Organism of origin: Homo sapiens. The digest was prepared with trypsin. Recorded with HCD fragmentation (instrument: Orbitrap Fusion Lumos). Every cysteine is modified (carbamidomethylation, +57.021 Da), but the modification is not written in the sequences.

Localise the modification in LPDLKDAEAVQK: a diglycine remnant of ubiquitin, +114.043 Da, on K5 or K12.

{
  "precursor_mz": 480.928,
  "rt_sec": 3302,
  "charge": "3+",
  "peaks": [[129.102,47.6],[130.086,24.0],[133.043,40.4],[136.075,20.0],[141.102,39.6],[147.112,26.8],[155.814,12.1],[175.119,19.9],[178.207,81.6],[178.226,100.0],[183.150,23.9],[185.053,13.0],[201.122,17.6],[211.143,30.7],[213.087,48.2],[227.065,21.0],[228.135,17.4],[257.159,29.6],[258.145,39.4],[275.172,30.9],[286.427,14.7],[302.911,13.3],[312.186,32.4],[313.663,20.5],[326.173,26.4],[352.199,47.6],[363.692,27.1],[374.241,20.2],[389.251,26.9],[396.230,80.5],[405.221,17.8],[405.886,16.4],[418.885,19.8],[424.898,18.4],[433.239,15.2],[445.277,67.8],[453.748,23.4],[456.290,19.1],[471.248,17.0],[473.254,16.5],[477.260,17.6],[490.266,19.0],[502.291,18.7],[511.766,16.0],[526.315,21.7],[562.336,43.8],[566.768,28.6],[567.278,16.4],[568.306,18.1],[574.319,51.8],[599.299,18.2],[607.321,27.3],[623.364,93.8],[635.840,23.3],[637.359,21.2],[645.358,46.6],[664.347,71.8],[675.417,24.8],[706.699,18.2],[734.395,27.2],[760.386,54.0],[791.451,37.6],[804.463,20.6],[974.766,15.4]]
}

The observation of y4 at 445.277, y5 at 574.319 and y7 at 760.386 is consistent with K5 and inconsistent with K12. Position of the modification: K5. Written out: LPDLK[GG]DAEAVQK.

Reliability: 99%
Fragment ions: 129.102 y1-H2O, 130.086 y1-NH3, 147.112 y1, 183.150 a2, 211.143 b2, 257.159 y2-H2O, 258.145 y2-NH3, 275.172 y2, 326.173 b3, 374.241 y3, 445.277 y4, 568.306 internal PDLK[GG], 574.319 y5, 645.358 y6, 664.347 y11²⁺, 760.386 y7